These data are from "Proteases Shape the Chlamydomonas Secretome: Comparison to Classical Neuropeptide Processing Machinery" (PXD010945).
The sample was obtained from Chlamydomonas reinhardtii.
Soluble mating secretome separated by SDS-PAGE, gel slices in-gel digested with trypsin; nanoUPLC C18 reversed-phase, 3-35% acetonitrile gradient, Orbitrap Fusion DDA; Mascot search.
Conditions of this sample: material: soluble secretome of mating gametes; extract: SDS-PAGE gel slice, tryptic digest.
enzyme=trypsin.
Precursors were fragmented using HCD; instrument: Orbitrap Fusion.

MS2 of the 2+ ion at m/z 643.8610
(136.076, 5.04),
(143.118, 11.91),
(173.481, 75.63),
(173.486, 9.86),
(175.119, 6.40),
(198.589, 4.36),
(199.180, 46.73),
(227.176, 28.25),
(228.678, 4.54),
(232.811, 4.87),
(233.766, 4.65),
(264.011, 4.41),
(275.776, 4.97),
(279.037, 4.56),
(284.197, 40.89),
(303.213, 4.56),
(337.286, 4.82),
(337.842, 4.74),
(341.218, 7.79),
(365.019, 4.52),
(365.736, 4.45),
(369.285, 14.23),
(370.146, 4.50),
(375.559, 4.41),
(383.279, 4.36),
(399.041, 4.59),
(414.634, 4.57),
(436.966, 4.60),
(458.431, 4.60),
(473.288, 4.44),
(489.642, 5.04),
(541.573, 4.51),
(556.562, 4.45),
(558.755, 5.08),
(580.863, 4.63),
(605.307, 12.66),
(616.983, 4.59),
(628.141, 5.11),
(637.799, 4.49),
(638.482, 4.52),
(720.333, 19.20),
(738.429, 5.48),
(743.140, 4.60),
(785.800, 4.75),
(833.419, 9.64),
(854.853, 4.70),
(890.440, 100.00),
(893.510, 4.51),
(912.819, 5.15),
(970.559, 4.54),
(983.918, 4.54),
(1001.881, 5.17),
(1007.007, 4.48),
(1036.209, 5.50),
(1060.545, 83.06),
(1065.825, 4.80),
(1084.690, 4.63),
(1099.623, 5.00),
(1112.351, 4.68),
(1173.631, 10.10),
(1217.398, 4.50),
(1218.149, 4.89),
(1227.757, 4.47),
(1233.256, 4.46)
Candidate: ILGIGIDEMVAR - 99%
Mods: none | Calculated monoisotopic mass: 1285.7064 Da | Share of listed intensity explained: 52% | Bonds covered: 8 of 11 | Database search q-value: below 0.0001 | From protein: Peptidase M20 dimerisation domain-containing protein (CHLRE_02g105500v5, A8I459) | Protein positions: 164-175 | Observed mass: 1285.707 Da | Residues whose order the peaks leave open: E8-A11
Peaks accounted for: y1 = 175.119; y5 = 605.307; y6 = 720.333; y7 = 833.419; y8 = 890.440; y10 = 1060.545; y11 = 1173.631; b2 = 227.176; b3 = 284.197; a2 = 199.180; internal LGIG = 341.218